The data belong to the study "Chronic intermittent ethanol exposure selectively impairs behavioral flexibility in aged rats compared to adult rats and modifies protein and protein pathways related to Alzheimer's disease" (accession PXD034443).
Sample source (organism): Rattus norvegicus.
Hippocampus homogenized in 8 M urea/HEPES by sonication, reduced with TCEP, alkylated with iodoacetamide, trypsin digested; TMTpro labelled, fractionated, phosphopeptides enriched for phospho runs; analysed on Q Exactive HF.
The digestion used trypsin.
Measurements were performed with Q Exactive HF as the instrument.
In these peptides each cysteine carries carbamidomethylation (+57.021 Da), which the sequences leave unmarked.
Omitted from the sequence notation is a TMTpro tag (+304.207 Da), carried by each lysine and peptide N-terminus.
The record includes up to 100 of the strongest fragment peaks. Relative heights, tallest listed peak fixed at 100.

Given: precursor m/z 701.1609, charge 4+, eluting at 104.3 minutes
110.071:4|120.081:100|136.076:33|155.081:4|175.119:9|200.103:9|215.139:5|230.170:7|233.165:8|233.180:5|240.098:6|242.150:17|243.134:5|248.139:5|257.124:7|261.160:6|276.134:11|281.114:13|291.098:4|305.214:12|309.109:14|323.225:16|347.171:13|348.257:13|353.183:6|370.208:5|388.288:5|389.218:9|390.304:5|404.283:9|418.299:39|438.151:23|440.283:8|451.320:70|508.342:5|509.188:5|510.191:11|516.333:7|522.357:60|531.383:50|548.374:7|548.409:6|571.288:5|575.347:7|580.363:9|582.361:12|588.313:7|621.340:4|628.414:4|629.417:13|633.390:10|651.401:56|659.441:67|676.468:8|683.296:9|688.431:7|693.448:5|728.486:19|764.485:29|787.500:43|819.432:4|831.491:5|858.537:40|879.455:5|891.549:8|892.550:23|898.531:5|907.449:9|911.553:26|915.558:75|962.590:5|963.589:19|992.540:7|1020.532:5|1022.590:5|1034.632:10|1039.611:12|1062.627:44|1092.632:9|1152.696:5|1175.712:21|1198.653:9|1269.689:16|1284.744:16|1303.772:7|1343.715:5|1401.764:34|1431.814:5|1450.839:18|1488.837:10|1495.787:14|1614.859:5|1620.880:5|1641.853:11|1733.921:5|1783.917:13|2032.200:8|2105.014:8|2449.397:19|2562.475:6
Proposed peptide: ILQQAGFIQFAQLQFLEAK
Match probability: 99%
Monoisotopic mass: 2800.6137 Da
Intensity explained: 60%
Backbone bonds with an ion: 17 of 18
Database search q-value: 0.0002
Protein's organism: Rattus norvegicus
Order taken from the database: A11-Q12
Identified fragments: 451.320: y_1; 522.357: y_2; 651.401: y_3; 764.485: y_4; 911.553: y_5; 1039.611: y_6; 1152.696: y_7; 418.299: b_1; 531.383: b_2; 659.441: b_3; 787.500: b_4; 858.537: b_5; 915.558: b_6; 1062.627: b_7; 1175.712: b_8; 1303.772: b_9; 1450.839: b_10; 633.390: y_3-H2O; 1022.590: y_6-NH3; 898.531: b_6-NH3; 390.304: a_1; 1034.632: a_7; 200.103: internal QA; 215.139: internal LE-CO; 233.165: internal FI-CO; 242.150: internal LQ; 243.134: internal LE; 248.139: internal QF-CO; 257.124: internal QQ; 261.160: internal FI; 276.134: internal QF; 347.171: internal QFA; 370.208: internal LQQ; 389.218: internal FIQ; 120.081: immonium F; 305.214: intact tag